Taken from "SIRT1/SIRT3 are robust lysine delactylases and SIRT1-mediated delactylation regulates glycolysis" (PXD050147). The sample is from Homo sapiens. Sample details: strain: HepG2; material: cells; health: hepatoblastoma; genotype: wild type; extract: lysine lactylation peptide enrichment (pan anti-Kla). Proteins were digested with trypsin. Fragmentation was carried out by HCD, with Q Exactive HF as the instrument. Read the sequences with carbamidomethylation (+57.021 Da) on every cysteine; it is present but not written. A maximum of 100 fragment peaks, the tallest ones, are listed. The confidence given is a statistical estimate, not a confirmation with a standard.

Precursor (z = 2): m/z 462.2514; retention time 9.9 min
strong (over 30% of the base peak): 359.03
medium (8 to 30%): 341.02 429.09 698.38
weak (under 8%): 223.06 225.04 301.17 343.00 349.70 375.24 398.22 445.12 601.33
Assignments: 301.17 y4++; 349.70 y5++; 375.24 y2; 398.22 y6++; 601.33 y4; 698.38 y5
Assignment: AGPPPEK(+72.02)R
Estimated confidence: 70%
Observed mass: 922.488 Da